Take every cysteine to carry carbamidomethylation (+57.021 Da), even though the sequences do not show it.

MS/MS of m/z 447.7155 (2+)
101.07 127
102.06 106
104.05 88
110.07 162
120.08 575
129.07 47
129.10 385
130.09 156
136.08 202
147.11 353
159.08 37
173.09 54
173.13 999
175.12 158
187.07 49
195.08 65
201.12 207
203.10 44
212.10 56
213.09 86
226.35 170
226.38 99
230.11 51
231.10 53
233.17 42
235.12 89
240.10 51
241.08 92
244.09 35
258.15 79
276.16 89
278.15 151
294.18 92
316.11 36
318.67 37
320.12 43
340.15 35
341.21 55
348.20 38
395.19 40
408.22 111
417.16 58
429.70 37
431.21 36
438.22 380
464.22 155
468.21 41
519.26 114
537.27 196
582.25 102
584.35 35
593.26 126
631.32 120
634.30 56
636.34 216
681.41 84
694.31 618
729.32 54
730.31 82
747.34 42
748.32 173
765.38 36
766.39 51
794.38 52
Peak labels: 147.11 -> y_1 | 278.15 -> y_2 | 464.22 -> y_4 | 593.26 -> y_5 | 694.31 -> y_6 | 201.12 -> b_2 | 748.32 -> b_7 | 129.10 -> y_1-18 | 130.09 -> y_1-17 | 395.19 -> y_7-18(2+) | 730.31 -> b_7-18 | 173.13 -> a_2 | 316.11 -> int(EGE) | 102.06 -> imm. E | 104.05 -> imm. M
Plausible peptides: {"SLTEGEMK": 0.99}
PTMs: none
Mass error: +0.0 ppm
Matched intensity: 44%
Cleavages seen: 5 of 7
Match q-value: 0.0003
Source protein: SAM and SH3 domain-containing protein 1 (SASH1, O94885)
Residues: 387-394
Protein's organism: Homo sapiens
Measured neutral mass: 893.416 Da
Looks chimeric with: QEVENFK (2+), giving 294.18 -> y_2 | 408.22 -> y_3 | 537.27 -> y_4 | 636.34 -> y_5 | 765.38 -> y_6

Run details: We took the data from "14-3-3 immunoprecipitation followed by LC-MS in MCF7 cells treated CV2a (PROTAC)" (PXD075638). The sample under study is from Homo sapiens. Recorded for this sample: strain: MCF7; material: cells; extract: pan-14-3-3 immunoprecipitation. Cleaved with trypsin. Data were collected with HCD fragmentation on Orbitrap Exploris 480.